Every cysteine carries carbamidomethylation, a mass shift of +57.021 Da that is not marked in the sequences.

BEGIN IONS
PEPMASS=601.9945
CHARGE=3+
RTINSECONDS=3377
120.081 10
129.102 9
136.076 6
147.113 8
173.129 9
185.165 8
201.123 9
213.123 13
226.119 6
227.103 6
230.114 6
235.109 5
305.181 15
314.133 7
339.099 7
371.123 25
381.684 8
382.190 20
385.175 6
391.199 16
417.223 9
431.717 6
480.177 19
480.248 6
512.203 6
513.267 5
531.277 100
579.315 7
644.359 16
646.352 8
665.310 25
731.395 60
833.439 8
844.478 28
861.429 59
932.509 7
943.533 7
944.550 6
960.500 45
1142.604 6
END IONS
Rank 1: MIHPEGPVVISIPESAK
Estimated probability: 0.99
Elemental formula: C81H134N20O24S | Calculated mass: 1802.9601 Da | Explained intensity: 73% | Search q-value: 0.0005 | Organism: Aspergillus oryzae | Neutral mass: 1802.962 Da
Labelled peaks: 147.113 (y(1)); 305.181 (y(3)); 531.277 (y(5)); 644.359 (y(6)); 731.395 (y(7)); 844.478 (y(8)); 943.533 (y(9)); 382.190 (b(3)); 665.310 (b(6)); 381.684 (b(7) 2+); 861.429 (b(8)); 960.500 (b(9)); 129.102 (y(1)-H2O); 201.123 (y(2)-NH3); 513.267 (y(5)-H2O); 1142.604 (b(11)-H2O); 833.439 (a(8)); 227.103 (internal PE); 314.133 (internal PES); 385.175 (internal PESA); 480.248 (internal PEGPV); 579.315 (internal PEGPVV)

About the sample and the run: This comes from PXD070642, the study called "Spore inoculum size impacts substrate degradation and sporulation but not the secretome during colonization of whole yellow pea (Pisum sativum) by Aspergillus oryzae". Organisms in this study: Lathyrus oleraceus and Aspergillus oryzae RIB40. Sample conditions: material: aqueous extract of colonized pea; time: 7 days; medium: whole yellow pea (solid-state fermentation). The digesting enzyme was trypsin. The mass spectrometer was Orbitrap Exploris 480.